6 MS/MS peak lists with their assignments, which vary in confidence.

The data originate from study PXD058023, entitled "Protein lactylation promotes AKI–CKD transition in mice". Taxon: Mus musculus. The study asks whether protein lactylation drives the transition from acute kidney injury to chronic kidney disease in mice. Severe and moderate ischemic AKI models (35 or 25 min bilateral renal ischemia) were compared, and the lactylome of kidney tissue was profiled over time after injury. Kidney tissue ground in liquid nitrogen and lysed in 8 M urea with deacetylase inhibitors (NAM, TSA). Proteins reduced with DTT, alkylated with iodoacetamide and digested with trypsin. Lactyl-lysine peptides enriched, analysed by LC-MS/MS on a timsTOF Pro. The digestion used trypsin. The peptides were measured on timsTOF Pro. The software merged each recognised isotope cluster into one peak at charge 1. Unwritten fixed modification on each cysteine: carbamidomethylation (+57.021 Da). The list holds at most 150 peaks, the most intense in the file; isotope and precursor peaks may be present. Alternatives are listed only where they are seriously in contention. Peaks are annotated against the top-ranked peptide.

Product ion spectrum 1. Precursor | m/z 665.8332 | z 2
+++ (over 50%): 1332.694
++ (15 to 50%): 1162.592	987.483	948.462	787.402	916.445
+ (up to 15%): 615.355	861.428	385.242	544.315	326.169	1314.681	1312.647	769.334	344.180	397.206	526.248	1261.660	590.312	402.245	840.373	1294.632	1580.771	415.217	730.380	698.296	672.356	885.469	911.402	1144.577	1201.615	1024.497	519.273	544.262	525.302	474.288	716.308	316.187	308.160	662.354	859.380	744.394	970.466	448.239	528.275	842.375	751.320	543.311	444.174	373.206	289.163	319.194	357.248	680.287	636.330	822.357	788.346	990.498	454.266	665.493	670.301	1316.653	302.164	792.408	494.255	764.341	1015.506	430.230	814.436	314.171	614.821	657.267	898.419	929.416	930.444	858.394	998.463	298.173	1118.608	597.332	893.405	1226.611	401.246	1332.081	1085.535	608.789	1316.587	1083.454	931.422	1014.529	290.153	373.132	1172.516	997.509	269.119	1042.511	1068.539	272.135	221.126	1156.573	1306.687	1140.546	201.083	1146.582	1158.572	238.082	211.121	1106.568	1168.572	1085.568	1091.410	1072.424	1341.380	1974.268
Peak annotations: 289.163 y2 +NR, 402.245 y3 +L, 544.315 y5 +AA, 615.355 y6 +A, 730.380 y7 +D, 787.402 y8 +G, 916.445 y9 +E, 987.483 y10 +A, 1201.615 y11 +K[+86.0368], 344.180 b2 +EK[+86.0368], 415.217 b3 +A, 544.262 b4 +E, 716.308 b6 +GD, 929.416 b9 +AAA, 1042.511 b10 +L, 272.135 y2-NH3, 326.169 b2-H2O, 397.206 b3-H2O, 526.248 b4-H2O, 698.296 b6-H2O, 769.334 b7-H2O, 840.373 b8-H2O, 911.402 b9-H2O, 1024.497 b10-H2O, 316.187 a2, 373.132 int(AEGD)
Interpretation: EK[+86.0368]AEGDAAALNR
Est. probability: 90%
Mods: hydroxyisobutyrylation on K2 | Theoretical neutral mass: 1329.6525 Da | Protein match: Tropomyosin alpha-4 chain (Tpm4, Q6IRU2) | Position in protein: 43-54 | Residues the ladder does not order: N11-R12

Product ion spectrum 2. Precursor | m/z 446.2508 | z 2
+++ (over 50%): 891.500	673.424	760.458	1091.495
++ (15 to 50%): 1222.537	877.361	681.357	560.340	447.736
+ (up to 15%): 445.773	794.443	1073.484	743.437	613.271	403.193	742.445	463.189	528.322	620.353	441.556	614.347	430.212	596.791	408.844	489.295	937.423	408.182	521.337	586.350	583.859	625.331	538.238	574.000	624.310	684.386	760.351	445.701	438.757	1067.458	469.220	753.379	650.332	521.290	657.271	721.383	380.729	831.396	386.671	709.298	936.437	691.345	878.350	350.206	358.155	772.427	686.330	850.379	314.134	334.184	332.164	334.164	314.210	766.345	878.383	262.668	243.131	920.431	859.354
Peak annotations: 489.295 y3 +QK[+86.0368]K, 560.340 y4 +A, 673.424 y5 +L, 760.458 y6 +S, 380.729 y6++, 332.164 b3 +MSL, 403.193 b4 +A, 742.445 y6-H2O, 743.437 y6-NH3, 891.500 prec
Interpretation: MSLAQK[+86.0368]K
Est. probability: 60%
Next best: MSLAQKK[+86.0368] (30%)
Localization is not certain.
Protein match: Large ribosomal subunit protein uL18 (Rpl5, P47962) | Position in protein: 271-277

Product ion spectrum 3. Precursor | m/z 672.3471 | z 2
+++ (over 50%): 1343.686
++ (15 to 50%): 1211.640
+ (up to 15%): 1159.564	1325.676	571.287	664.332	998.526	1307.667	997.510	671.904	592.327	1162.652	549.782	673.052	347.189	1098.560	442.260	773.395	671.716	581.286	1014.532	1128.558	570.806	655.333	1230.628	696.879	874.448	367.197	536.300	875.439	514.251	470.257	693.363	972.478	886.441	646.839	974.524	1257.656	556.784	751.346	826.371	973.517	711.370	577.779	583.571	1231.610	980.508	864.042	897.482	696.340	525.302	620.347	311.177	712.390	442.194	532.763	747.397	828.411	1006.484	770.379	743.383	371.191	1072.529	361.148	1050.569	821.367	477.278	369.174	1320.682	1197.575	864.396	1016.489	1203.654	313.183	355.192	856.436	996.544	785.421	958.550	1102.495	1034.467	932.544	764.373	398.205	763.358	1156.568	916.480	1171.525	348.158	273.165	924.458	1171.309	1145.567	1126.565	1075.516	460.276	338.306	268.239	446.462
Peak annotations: 347.189 y2 +K[+86.0368]N, 460.276 y3 +L, 711.370 y5 +HN, 874.448 y6 +Y, 973.517 y7 +V, 1230.628 y10 +GAE, 371.191 b4, 470.257 b5 +V, 770.379 b7 +YH, 997.510 b9 +NL, 1211.640 b10 +K[+86.0368], 1156.568 y9-NH3, 1343.686 prec, 974.524 y7 M+1
Interpretation: IGAEVYHNLK[+86.0368]N
Est. probability: 40%
Next best: something else (60%)

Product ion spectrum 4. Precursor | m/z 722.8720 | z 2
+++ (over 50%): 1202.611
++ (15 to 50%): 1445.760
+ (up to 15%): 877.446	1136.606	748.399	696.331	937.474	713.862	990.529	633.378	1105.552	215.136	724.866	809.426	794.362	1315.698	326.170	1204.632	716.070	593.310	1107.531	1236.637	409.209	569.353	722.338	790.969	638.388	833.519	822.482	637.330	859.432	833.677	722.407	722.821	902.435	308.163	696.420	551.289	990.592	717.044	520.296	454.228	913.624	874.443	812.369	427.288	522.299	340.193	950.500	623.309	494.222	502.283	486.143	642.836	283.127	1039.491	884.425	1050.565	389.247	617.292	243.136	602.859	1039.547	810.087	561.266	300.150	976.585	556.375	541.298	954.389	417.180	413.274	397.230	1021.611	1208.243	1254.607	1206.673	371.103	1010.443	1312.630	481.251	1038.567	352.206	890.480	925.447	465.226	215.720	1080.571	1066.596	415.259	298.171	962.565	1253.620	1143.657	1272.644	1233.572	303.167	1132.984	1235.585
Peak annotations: 389.247 y2 +K[+86.0368]R, 520.296 y3 +M, 633.378 y4 +L, 748.399 y5 +D, 877.446 y6 +E, 990.529 y7 +L, 1105.552 y8 +D, 1202.611 y9 +P, 1315.698 y10 +L, 243.136 b2 +EL, 340.193 b3 +P, 812.369 b7, 925.447 b8 +L, 502.283 y3-H2O, 859.432 y6-H2O, 794.362 b7-H2O, 1253.620 b10-NH3, 215.136 a2, 713.862 prec-H2O++, 326.170 int(LPD)
Interpretation: ELPDLEDLMK[+86.0368]R
Est. probability: 90%
Mods: hydroxyisobutyrylation on K10 | Theoretical neutral mass: 1443.7279 Da | Protein match: Glyoxalase domain-containing protein 4 (Glod4, Q9CPV4) | Position in protein: 210-220 | Residues the ladder does not order: K10-R11

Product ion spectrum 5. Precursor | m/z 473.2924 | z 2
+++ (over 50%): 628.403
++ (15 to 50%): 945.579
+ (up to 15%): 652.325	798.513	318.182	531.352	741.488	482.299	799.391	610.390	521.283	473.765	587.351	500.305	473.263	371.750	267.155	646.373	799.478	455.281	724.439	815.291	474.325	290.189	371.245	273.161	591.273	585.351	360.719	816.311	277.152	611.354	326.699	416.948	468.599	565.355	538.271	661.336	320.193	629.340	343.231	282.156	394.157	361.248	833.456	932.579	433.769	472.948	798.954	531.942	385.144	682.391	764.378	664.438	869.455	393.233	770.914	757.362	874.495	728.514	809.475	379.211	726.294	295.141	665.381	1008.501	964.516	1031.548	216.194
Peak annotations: 361.248 y2 +K[+86.0368]K, 531.352 y4 +GL, 628.403 y5 +P, 741.488 y6 +I, 371.245 y6++, 798.513 y7 +G, 318.182 b3 +FGI, 799.478 b7, 290.189 a3, 945.579 prec, 482.299 int(PGLK[+86.0368])
Interpretation: FGIPGLK[+86.0368]K
Est. probability: 85%
Next best: something else (15%)
Mods: hydroxyisobutyrylation on K7 | Theoretical neutral mass: 944.5695 Da | Protein match: 4-hydroxy-2-oxoglutarate aldolase, mitochondrial (Hoga1, Q9DCU9) | Position in protein: 277-284 | Residues the ladder does not order: G5-L6

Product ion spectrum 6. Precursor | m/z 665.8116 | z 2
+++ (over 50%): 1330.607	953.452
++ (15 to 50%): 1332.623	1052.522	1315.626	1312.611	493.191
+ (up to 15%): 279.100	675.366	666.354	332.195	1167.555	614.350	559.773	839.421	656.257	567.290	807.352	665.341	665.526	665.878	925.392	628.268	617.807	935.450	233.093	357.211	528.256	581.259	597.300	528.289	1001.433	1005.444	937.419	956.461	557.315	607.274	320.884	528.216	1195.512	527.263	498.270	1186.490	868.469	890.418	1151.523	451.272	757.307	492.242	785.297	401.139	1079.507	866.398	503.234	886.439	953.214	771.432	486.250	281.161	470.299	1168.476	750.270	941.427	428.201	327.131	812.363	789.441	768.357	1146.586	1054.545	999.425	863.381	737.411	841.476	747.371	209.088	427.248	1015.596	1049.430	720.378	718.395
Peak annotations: 332.195 y3 +NAK, 675.366 y5 +EK[+86.0368], 953.452 y7 +DY, 1052.522 y8 +V, 1167.555 y9 +D, 279.100 b2 +YD, 493.191 b4 +VD, 656.257 b5 +Y, 785.297 b6 +E, 999.425 b7 +K[+86.0368], 935.450 y7-H2O, 757.307 a6, 1330.607 prec
Interpretation: YDVDYEK[+86.0368]NAK
Est. probability: 90%
Mods: hydroxyisobutyrylation on K7 | Theoretical neutral mass: 1329.6089 Da | Protein match: Protein disulfide-isomerase A3 (Pdia3, P27773) | Position in protein: 265-274 | Residues the ladder does not order: N8-K10